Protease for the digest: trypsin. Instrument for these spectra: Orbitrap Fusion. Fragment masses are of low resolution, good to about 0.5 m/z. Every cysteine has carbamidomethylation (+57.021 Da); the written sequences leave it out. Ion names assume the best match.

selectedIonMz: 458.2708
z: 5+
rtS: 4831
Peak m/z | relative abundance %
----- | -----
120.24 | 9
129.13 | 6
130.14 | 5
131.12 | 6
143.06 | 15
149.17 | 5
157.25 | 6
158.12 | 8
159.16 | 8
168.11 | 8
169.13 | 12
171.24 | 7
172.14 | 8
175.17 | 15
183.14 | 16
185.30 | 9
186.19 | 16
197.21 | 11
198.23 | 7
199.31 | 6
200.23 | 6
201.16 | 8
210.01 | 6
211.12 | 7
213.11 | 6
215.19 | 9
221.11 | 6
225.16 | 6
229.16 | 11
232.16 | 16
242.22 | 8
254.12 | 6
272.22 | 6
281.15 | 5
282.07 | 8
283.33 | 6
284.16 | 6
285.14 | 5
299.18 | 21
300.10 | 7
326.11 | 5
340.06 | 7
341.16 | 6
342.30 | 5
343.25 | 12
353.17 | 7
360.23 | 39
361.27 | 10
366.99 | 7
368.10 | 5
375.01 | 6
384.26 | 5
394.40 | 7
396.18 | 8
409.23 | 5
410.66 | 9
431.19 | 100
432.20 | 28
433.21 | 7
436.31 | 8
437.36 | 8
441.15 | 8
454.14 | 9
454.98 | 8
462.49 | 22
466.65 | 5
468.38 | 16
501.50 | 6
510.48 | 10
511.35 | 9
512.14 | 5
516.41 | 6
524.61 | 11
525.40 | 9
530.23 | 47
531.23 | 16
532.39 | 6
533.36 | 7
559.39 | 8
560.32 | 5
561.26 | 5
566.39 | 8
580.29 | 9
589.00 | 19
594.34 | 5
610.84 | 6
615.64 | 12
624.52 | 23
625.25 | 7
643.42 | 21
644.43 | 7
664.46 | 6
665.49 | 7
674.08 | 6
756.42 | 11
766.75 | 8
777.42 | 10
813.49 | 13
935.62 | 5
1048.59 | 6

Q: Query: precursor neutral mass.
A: Multiplying (m/z − 1.00728) by 5 gives a neutral mass of 2286.318 Da.

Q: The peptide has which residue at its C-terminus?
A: Arginine (R)

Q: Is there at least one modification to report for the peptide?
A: No modification to report.

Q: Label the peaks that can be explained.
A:
- y1, 175.17
- y2, 232.16
- y3, 360.23
- y4, 431.19
- y5, 530.23
- y6, 643.42
- y8, 813.49
- b2, 229.16
- b4, 437.36
- b6, 664.46
- b7, 777.42
- b9, 935.62
- b9++, 468.38
- b10, 1048.59
- b11++, 589.00
- b12++, 624.52
- b15++, 766.75
- y1-NH3, 158.12
- y3-NH3, 343.25
- b2-H2O, 211.12
- a2, 201.16
- a3, 272.22
- y7 or y15++, 756.42
- y3 isotope, 361.27
- y4 isotope, 432.20
- y5 isotope, 531.23
- y6 isotope, 644.43

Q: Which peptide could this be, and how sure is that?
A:
- LDAHKVLSALQAVQGLLVAQGR 99%

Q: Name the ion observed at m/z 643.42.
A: That peak, m/z 643.42, is y6: the last 6 residues (LVAQGR), charge 1+.